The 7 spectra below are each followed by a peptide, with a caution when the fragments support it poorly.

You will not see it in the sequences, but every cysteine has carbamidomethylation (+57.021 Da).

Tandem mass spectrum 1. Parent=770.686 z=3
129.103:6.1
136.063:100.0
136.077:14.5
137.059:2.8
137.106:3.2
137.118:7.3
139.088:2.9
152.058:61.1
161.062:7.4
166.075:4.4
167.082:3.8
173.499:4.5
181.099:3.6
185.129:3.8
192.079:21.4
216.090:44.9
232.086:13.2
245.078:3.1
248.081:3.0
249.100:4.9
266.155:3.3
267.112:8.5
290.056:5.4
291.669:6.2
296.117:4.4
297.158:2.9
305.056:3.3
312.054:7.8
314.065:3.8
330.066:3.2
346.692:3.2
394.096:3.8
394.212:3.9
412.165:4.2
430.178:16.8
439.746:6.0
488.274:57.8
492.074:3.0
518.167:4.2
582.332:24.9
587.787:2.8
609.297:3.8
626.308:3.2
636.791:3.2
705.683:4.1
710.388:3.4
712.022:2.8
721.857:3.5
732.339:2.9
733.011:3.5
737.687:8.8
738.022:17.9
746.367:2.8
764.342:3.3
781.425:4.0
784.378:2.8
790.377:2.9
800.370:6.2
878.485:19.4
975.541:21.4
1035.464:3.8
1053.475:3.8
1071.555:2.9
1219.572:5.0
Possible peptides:
#1 EHYPVSSPSS[+79.9663]PSPPAQPGGVSR[+10.0083] (60%)
#2 EHYPVSSPSSPS[+79.9663]PPAQPGGVSR[+10.0083] (20%)
#3 EHYPVSSPS[+79.9663]SPSPPAQPGGVSR[+10.0083] (15%)
Source protein: Ankyrin repeat domain-containing protein 17 (ANKRD17, O75179)
Peak identities (first sequence): y(1) 185.13, y(6) 582.33, y(6)++ 291.67, y(7) 710.39, y(8) 781.43, y(9) 878.49, y(9)++ 439.75, y(10) 975.54, y(10)++ 488.27, b(2) 267.11, b(3) 430.18, b(5) 626.31, b(7) 800.37, y(7)-H2O++ 346.69, y(16)-H2O++ 790.38, b(2)-H2O 249.10, b(3)-H2O 412.17, b(10)-H3PO4 1053.48, int(PPA) 266.16, int(PAQ) 297.16, int(PPAQ) 394.21, imm(Y) 136.08

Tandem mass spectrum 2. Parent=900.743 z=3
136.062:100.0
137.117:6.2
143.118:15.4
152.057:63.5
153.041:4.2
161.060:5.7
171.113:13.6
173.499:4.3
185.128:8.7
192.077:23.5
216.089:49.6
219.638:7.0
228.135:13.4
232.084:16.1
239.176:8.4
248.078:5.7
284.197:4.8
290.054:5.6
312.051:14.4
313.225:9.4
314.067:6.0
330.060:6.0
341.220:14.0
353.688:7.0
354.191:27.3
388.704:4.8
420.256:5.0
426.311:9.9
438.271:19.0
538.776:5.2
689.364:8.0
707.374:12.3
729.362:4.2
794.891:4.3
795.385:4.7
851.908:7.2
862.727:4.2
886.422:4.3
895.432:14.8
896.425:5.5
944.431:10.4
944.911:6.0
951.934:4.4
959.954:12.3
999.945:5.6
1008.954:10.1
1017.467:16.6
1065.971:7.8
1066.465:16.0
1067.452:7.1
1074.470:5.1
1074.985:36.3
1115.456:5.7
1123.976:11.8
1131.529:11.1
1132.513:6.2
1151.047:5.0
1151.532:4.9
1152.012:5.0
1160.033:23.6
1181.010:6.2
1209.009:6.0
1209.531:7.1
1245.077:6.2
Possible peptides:
#1 LGLGLDDESNNQQAAATQS[+79.9663]PGDSR[+10.0083]R[+10.0083] (95%)
Theoretical neutral mass: 2699.2051 Da
Backbone bonds with an ion: 10 of 24
Source protein: Histone acetyltransferase p300 (EP300, Q09472)
Stretches of unproven order: L1-G2, S9-S19, P20-D22, S23-R24
Peak identities: y(1) 185.13, y(3) 438.27, y(3)++ 219.64, y(6) 707.37, y(6)++ 354.19, y(17)++ 944.43, y(18)++ 1008.95, y(19)++ 1066.47, y(20)++ 1123.98, y(22)++ 1209.01, b(2) 171.11, b(3) 284.20, b(4) 341.22, y(3)-H2O 420.26, y(6)-H2O 689.36, y(7)-H3PO4++ 388.70, y(10)-H3PO4++ 538.78, y(15)-H3PO4++ 794.89, y(16)-H3PO4++ 851.91, y(17)-H3PO4++ 895.43, y(18)-H3PO4++ 959.95, y(18)-H2O++ 999.95, y(19)-H3PO4++ 1017.47, y(20)-H3PO4++ 1074.99, y(20)-NH3++ 1115.46, y(21)-H3PO4++ 1131.53, y(22)-H3PO4++ 1160.03, y(24)-H3PO4++ 1245.08, b(8)-H2O 795.39, a(2) 143.12, a(4) 313.23, int(GLG) 228.14, y(22)++ 13C 1209.53

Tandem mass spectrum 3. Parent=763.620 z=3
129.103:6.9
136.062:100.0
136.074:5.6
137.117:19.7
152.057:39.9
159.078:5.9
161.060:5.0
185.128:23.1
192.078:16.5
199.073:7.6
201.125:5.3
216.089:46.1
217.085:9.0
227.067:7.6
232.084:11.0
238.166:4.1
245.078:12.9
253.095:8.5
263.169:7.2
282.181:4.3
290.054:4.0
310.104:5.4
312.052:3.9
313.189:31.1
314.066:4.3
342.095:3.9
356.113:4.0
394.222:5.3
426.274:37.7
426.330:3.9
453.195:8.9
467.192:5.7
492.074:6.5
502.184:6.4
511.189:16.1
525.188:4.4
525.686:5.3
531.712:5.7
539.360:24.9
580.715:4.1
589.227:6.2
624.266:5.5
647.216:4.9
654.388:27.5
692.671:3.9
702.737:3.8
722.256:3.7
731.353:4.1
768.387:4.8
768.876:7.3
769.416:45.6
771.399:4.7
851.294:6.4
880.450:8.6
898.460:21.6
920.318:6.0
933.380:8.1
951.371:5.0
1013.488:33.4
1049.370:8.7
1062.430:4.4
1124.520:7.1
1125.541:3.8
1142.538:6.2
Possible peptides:
#1 K[+8.0142]TS[+79.9663]SDDES[+79.9663]EEDEDDLLQR[+10.0083] (50%)
#2 K[+8.0142]TSS[+79.9663]DDES[+79.9663]EEDEDDLLQR[+10.0083] (40%)
Source protein: U3 small nucleolar RNA-associated protein 18 homolog (UTP18, Q9Y5J1)
Peak identities (first sequence): y(1) 185.13, y(2) 313.19, y(3) 426.27, y(4) 539.36, y(5) 654.39, y(6) 769.42, y(7) 898.46, y(8) 1013.49, y(9) 1142.54, b(2) 238.17, b(6) 722.26, b(7) 851.29, y(7)-H2O 880.45, y(9)-H2O 1124.52, b(4)-H3PO4 394.22, b(8)-H3PO4 920.32, b(9)-H3PO4 1049.37, b(9)-H3PO4++ 525.19, b(11)-H3PO4++ 647.22, int(DE-CO) 217.09, int(DE-H2O) 227.07, int(DE) 245.08, b(9)-H3PO4++ 13C 525.69, y(9)-H2O 13C 1125.54

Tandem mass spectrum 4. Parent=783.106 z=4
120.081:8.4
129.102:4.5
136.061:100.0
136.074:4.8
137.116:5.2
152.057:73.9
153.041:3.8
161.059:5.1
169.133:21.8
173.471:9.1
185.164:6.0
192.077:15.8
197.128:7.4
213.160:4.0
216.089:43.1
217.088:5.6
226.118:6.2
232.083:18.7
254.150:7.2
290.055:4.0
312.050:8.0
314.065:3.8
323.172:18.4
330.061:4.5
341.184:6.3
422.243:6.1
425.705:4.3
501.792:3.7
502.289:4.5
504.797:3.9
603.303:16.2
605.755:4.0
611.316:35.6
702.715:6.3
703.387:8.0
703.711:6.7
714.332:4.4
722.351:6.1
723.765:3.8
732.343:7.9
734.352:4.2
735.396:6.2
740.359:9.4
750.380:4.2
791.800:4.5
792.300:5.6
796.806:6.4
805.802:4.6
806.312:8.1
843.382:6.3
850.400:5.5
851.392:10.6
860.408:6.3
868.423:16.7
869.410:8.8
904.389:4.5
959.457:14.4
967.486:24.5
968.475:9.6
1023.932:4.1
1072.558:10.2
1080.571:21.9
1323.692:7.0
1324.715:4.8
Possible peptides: unknown

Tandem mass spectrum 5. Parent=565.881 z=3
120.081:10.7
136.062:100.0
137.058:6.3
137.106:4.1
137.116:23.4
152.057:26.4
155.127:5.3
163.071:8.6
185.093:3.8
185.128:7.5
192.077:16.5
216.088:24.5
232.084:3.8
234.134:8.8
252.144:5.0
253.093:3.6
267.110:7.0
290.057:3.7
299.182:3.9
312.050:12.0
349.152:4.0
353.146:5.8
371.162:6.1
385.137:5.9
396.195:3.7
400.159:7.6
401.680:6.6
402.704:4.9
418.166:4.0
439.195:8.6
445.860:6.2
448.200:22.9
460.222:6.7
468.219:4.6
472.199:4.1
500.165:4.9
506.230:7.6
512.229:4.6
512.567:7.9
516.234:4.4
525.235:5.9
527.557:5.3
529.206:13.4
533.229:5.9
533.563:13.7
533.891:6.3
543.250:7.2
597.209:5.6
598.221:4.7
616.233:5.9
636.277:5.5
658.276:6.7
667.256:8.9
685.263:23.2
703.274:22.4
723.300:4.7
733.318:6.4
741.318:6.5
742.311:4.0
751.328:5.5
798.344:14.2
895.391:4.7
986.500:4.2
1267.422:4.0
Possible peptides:
#1 FDHESSPGT[+79.9663]DEDK[+8.0142]SG (98%)
Theoretical neutral mass: 1694.6189 Da
Backbone bonds with an ion: 8 of 14
Source protein: Peptidyl-prolyl cis-trans isomerase G (PPIG, Q13427)
Stretches of unproven order: F1-H3, P7-T9, E11-D12, S14-G15
Peak identities: y(2) 163.07, y(3) 299.18, y(5) 543.25, y(6) 658.28, b(3) 400.16, b(4) 529.21, b(5) 616.23, b(6) 703.27, y(4)-H2O 396.20, y(5)-H2O 525.24, y(7)-H3PO4 741.32, y(7)-H3PO4++ 371.16, y(8)-H3PO4 798.34, y(9)-H3PO4 895.39, y(9)-H3PO4++ 448.20, b(5)-H2O 598.22, b(6)-H2O 685.26, precursor-H3PO4+++ 533.23, int(EDK[+8.0142]S) 468.22, imm(F) 120.08, y(7)-H3PO4 13C 742.31

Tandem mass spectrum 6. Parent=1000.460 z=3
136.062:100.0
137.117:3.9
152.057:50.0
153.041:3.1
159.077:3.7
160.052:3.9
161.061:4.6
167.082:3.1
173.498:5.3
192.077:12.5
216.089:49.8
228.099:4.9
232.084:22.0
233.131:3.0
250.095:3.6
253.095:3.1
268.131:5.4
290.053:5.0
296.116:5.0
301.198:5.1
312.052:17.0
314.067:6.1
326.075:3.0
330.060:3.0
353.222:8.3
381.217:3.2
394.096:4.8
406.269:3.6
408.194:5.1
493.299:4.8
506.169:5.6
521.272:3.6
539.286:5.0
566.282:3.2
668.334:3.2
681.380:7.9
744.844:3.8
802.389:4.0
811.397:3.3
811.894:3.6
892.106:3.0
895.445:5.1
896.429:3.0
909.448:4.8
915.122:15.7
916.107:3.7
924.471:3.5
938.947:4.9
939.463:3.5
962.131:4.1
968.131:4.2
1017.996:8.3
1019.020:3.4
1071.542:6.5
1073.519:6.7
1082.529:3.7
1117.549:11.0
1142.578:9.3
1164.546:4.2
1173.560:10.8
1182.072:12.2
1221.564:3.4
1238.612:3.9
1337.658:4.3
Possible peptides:
#1 SAS[+79.9663]PTIEAQGTSPAHDNIAFQDSTSK[+8.0142]DK[+8.0142] (90%)
#2 S[+79.9663]ASPTIEAQGTSPAHDNIAFQDSTSK[+8.0142]DK[+8.0142] (10%)
Theoretical neutral mass: 2998.3528 Da
Backbone bonds with an ion: 15 of 27
Source protein: Inositol 1,4,5-triphosphate receptor associated 2 (IRAG2, Q12912)
Stretches of unproven order: S1-A2, P4-T5, A8-Q9, G10-T11, P13-A14, H15-I18, Q21-D22, S23-T24, K26-K28
Peak identities (first sequence): y(3) 406.27, y(4) 493.30, y(6) 681.38, y(8) 924.47, y(9) 1071.54, y(10) 1142.58, y(14)++ 811.40, y(16)++ 895.45, y(17)++ 938.95, y(19)++ 1018.00, y(21)++ 1117.55, y(22)++ 1182.07, y(23)++ 1238.61, y(25)++ 1337.66, y(25)+++ 892.11, b(2) 159.08, b(3) 326.08, y(1)-H2O 137.12, y(14)-H2O++ 802.39, y(20)-NH3++ 1073.52, y(22)-NH3++ 1173.56, b(3)-H3PO4 228.10, b(5)-H2O 506.17, b(6)-H3PO4 539.29, b(7)-H3PO4 668.33, y(14)++ 13C 811.89, y(17)++ 13C 939.46

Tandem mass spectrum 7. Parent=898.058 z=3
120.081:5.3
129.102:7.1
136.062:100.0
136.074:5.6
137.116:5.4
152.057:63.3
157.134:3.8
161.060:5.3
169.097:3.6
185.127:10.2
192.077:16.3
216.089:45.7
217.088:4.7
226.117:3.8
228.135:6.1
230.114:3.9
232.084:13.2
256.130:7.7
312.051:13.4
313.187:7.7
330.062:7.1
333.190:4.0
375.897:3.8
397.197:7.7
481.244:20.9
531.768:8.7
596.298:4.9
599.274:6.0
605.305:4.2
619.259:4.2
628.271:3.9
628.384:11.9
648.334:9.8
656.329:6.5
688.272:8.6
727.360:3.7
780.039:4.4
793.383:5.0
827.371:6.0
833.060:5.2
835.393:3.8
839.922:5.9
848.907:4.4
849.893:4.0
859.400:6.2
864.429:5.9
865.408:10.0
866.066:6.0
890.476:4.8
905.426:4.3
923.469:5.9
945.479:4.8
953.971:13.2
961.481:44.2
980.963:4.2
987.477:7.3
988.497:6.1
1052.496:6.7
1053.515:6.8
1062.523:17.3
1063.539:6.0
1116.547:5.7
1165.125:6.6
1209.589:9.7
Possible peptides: unidentified

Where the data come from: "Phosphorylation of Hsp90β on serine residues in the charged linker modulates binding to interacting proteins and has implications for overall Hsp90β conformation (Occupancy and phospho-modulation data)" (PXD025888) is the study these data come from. The biological material was derived from Homo sapiens. Acquired on Orbitrap Fusion.